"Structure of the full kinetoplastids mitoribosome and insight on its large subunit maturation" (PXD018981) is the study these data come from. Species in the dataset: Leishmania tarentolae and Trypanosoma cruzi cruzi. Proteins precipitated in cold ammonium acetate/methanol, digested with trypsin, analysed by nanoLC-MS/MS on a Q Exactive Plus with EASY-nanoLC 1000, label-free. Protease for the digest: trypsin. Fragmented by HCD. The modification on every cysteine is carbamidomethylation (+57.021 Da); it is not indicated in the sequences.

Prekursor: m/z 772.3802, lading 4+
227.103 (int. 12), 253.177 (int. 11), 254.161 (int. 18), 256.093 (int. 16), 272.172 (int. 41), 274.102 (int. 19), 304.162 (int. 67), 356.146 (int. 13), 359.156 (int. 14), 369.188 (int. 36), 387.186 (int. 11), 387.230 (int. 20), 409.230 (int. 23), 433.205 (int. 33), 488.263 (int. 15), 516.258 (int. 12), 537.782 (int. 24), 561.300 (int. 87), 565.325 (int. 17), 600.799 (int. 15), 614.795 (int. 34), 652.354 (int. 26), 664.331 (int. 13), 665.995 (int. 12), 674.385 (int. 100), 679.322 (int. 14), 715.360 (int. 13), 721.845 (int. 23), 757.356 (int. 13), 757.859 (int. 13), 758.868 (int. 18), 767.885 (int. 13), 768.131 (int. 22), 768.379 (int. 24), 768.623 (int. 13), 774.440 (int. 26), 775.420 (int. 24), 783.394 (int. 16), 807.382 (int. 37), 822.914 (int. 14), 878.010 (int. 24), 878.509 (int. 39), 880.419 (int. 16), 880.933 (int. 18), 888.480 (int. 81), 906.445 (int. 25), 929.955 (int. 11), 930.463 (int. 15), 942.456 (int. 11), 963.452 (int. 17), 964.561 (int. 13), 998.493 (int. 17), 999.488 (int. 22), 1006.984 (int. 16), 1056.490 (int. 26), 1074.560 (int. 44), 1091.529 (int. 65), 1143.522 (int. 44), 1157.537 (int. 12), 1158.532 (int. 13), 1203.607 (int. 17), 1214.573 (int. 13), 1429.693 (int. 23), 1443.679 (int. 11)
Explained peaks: 304.162 y2, 433.205 y3, 561.300 y4, 674.385 y5, 387.230 y6(2+), 888.480 y7, 1074.560 y8, 537.782 y8(2+), 1203.607 y9, 1429.693 y11, 715.360 y11(2+), 758.868 y12(2+), 822.914 y13(2+), 880.419 y14(2+), 929.955 y15(2+), 998.493 y16(2+), 665.995 y16(3+), 254.161 b2, 369.188 b3, 516.258 b4, 679.322 b5, 807.382 b6, 906.445 b7, 1091.529 b9, 614.795 b10(2+), 664.331 b11(2+), 721.845 b12(2+), 942.456 b16(2+), 1006.984 b17(2+), 1157.537 b19(2+), 488.263 a4, 767.885 p-H2O(4+), 768.131 p-NH3(4+), 227.103 int(PE), 356.146 int(PEE), 387.186 int(KEE), 768.379 p-NH3(4+) iso1, 768.623 p-NH3(4+) iso2, 930.463 y15(2+) iso1
Top candidate: RPDFYQVGQHVDKSPEEWDVIKEER (0.99)
PTMs: none
Elemental formula: C137H204N38O44
Explained intensity: 67%
Bond coverage: 20 of 24
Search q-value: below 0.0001
Protein: Enoyl-CoA hydratase/isomerase domain-containing protein (LtaPh_3633800, A0A640KUU3)
Protein positions: 831-855
Order not fixed by the main ion series: R1-P2, G8-Q9, P15-E16, E24-R25